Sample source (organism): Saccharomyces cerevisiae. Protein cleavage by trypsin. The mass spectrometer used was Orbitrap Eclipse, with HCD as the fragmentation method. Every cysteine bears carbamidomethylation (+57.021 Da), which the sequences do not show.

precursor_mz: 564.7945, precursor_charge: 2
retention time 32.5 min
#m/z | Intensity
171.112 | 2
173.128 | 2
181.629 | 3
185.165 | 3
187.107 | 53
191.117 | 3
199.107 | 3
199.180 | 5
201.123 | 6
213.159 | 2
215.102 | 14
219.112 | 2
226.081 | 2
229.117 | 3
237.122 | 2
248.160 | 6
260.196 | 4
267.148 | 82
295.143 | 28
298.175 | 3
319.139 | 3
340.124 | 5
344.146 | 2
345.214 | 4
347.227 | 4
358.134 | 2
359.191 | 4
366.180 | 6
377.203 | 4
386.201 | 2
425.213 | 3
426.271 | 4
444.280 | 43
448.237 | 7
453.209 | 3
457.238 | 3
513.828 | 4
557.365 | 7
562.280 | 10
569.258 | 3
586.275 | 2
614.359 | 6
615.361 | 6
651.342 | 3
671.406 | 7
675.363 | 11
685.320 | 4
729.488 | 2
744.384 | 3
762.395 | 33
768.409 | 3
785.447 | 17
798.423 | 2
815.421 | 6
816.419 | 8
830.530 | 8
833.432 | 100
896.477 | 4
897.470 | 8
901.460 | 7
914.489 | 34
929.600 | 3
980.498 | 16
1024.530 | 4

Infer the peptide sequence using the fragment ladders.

The precursor is at m/z 564.7945, its charge is 2+, and its neutral mass is 1127.574 Da.

For the y series, read from the C-terminus and start from water plus a proton (19.018):
y2 260.196: +241.178 = a gap that fits K + L/I (order open)
y3 347.227: +87.031 = S
y4 444.280: +97.053 = P
y5 557.365: +113.085 = L/I
y6 671.406: +114.041 = N
y7 785.447: +114.041 = N
y8 914.489: +129.042 = E
MH+ minus the last y ion: 214.09 = a gap that fits D + V (order open)

b series read N-terminus first; origin at a proton (1.007):
b2 215.102: +214.095 = a gap that fits D + V (order open)
b3 344.146: +129.044 = E
b 685.320: +341.174 = a gap, left open

Putting the steps together: [214.095]ENNLPS[241.178]. This is not a full sequence. L stands for leucine or isoleucine, which have the same mass.

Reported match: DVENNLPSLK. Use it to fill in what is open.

- DV: calculated 214.095, observed 214.095
- LK: calculated 241.179, observed 241.178
The peptide's calculated mass is 1127.582 Da.

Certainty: high, 98%
Assignments: a2 = 187.107; b2 = 215.102; y2 = 260.196; LPS internal = 298.175; ENN-H2O internal = 340.124; b3 = 344.146; y3 = 347.227; ENN internal = 358.134; y4-H2O = 426.271; y4 = 444.280; y5 = 557.365; y6 = 671.406; b6 = 685.320; y7 = 785.447; y8-H2O = 896.477; y8-NH3 = 897.470; y8 = 914.489
Probably mixed in: FFASLNAETK, charge 2, m/z 564.29; its peaks: y2 = 248.160; b2 = 295.143; b3 = 366.180; y3 = 377.203; y4 = 448.237; b4 = 453.209; y5 = 562.280; y6 = 675.363; y7 = 762.395; y8 = 833.432; y9 = 980.498